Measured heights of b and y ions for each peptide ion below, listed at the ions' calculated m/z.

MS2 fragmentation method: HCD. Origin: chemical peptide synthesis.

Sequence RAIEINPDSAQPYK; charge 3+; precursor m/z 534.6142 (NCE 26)
147.11; 6 "y1"
235.64; 2 "b4^2"
292.18; 2 "b5^2"
310.18; 2 "y2"
341.23; 10 "b3"
349.20; 2 "b6^2"
407.23; 25 "y3"
453.22; 100 "y8^2"
470.27; 64 "b4"
498.76; 2 "b9^2"
510.24; 5 "y9^2"
534.28; 6 "b10^2"
535.29; 10 "y4"
583.36; 45 "b5"
606.32; 5 "y5"
693.36; 22 "y6"
697.40; 53 "b6"
808.38; 12 "y7"
905.44; 38 "y8"
1019.48; 2 "y9"

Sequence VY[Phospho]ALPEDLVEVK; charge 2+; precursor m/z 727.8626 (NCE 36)
147.11; 6 "y1"
246.18; 9 "y2"
343.11; 81 "b2"
375.22; 9 "y3"
414.14; 100 "b3"
464.75; 2 "y8^2"
474.29; 9 "y4"
527.23; 9 "b4"
587.38; 7 "y5"
702.40; 5 "y6"
831.45; 2 "y7"
868.35; 4 "b7"
928.50; 44 "y8"
981.43; 3 "b8"
1041.58; 4 "y9"
1112.62; 6 "y10"
1355.65; 2 "y11"

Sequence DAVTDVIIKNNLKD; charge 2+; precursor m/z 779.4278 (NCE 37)
187.07; 100 "b2"
262.14; 34 "y2"
286.14; 54 "b3"
375.22; 5 "y3"
387.19; 18 "b4"
479.29; 3 "y8^2"
489.27; 7 "y4"
502.21; 26 "b5"
528.82; 2 "y9^2"
601.28; 18 "b6"
603.31; 22 "y5"
636.86; 3 "y11^2"
686.40; 3 "y12^2"
714.37; 16 "b7"
731.40; 34 "y6"
827.45; 8 "b8"
844.49; 29 "y7"
957.57; 25 "y8"
1056.64; 9 "y9"
1069.59; 2 "b10"
1171.67; 10 "y10"
1183.63; 2 "b11"
1272.72; 13 "y11"

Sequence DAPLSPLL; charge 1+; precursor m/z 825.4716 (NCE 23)
245.19; 1 "y2"
284.12; 5 "b3"
342.24; 100 "y3"
397.21; 9 "b4"
429.27; 27 "y4"
484.24; 50 "b5"
581.29; 4 "b6"
639.41; 72 "y6"
694.38; 12 "b7"
710.44; 1 "y7"

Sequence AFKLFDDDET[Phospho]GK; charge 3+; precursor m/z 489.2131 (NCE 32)
147.11; 100 "y1"
204.13; 65 "y2"
219.11; 28 "b2"
315.11; 18 "y5^2"
347.21; 27 "b3"
460.29; 53 "b4"
629.22; 34 "y5"
744.24; 51 "y6"
859.27; 36 "y7"
1006.34; 43 "y8"
1119.42; 23 "y9"

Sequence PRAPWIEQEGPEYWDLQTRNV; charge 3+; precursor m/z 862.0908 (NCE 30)
232.13; 6 "y2"
254.16; 23 "b2"
325.20; 14 "b3"
388.23; 15 "y3"
425.73; 15 "b7^2"
489.28; 47 "y4"
489.76; 11 "b8^2"
554.28; 11 "b9^2"
582.79; 19 "b10^2"
608.33; 38 "b5"
617.34; 41 "y5"
631.32; 7 "b11^2"
695.84; 30 "b12^2"
710.85; 26 "y11^2"
721.41; 52 "b6"
730.42; 49 "y6"
777.37; 16 "b13^2"
845.45; 100 "y7"
850.46; 56 "b7"
870.41; 7 "b14^2"
927.93; 16 "b15^2"
978.52; 23 "b8"
1031.53; 99 "y8"
1107.56; 46 "b9"
1164.58; 51 "b10"
1177.07; 7 "b19^2"
1194.59; 43 "y9"
1323.63; 10 "y10"
1390.68; 11 "b12"
1420.69; 22 "y11"
1477.71; 18 "y12"
1553.74; 11 "b13"
1606.75; 6 "y13"

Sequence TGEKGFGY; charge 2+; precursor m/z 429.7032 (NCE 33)
159.08; 33 "b2"
182.08; 100 "y1"
239.10; 42 "y2"
288.12; 5 "b3"
386.17; 3 "y3"
443.19; 3 "y4"
473.24; 12 "b5"
571.29; 32 "y5"
620.30; 8 "b6"
677.33; 17 "b7"
700.33; 17 "y6"
757.35; 43 "y7"

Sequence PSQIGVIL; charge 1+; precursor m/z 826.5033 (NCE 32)
245.19; 5 "y2"
313.15; 100 "b3"
426.23; 40 "b4"
483.26; 41 "b5"
582.32; 81 "b6"
695.41; 24 "b7"